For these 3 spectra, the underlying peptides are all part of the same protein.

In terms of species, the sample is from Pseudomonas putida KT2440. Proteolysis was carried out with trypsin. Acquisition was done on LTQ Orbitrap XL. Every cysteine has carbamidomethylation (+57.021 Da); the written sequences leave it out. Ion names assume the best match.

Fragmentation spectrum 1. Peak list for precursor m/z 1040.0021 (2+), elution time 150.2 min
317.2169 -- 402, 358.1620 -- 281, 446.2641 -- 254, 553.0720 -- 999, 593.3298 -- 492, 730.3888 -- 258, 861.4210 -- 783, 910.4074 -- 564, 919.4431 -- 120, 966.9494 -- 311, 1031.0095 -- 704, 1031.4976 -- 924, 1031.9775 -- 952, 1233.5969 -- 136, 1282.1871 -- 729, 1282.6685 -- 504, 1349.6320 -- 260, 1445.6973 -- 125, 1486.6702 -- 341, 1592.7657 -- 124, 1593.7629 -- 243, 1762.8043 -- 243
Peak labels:
317.2169 → y3 +GLK
446.2641 → y4 +E
593.3298 → y5 +F
730.3888 → y6 +H
1445.6973 → y12
861.4210 → y14++ +YL
358.1620 → b3 +LED
1349.6320 → b11
1486.6702 → b12 +H
1762.8043 → b14 +FE
910.4074 → b15++ +G
966.9494 → b16++ +L
1031.0095 → precursor-H2O++
1031.4976 → precursor-NH3++
Sequence: LEDYLDEESRVHFEGLK, 0.99

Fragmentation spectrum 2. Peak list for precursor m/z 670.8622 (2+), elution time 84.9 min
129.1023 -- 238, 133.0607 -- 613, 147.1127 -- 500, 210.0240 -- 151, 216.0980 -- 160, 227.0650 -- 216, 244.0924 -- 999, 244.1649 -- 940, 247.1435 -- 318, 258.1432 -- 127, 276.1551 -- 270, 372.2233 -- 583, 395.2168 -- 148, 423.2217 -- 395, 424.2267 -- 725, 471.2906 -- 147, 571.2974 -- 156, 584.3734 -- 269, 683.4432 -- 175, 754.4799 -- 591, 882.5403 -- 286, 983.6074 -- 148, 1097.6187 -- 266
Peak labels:
147.1127 → y1 +K
244.1649 → y2 +P
372.2233 → y4 +GA
471.2906 → y5 +V
584.3734 → y6 +L
683.4432 → y7 +V
754.4799 → y8 +A
882.5403 → y9 +Q
1097.6187 → y11 +NT
244.0924 → b2 +DQ
129.1023 → y1-H2O
227.0650 → b2-NH3
216.0980 → a2
Sequence: DQNTQAVLVGAPK, 0.99

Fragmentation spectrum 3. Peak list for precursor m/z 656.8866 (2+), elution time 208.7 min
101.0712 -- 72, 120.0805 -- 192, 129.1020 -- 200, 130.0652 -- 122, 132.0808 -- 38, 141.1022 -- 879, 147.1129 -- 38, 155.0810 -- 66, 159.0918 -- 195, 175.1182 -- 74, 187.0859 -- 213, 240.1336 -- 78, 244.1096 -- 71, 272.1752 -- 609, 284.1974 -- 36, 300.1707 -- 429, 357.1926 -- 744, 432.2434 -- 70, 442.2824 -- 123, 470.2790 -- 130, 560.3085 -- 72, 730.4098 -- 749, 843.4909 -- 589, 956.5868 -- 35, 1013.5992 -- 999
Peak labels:
147.1129 → y1 +K
432.2434 → y4 +DAV
560.3085 → y5 +Q
730.4098 → y7 +GI
843.4909 → y8 +L
956.5868 → y9 +L
1013.5992 → y10 +G
300.1707 → b2 +LW
357.1926 → b3 +G
470.2790 → b4 +L
129.1020 → y1-H2O
272.1752 → a2
442.2824 → a4
244.1096 → internal-WG
284.1974 → internal-GLL
101.0712 → Imm-Q
159.0918 → Imm-W
Sequence: LWGLLGIQDAVK, 0.99

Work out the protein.
Histidine--tRNA ligase (hisS, Q88PJ6).

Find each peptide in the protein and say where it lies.
LWGLLGIQDAVK (152-163), DQNTQAVLVGAPK (213-225), LEDYLDEESRVHFEGLK (226-242).

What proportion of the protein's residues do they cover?
10% (42 of 429 residues).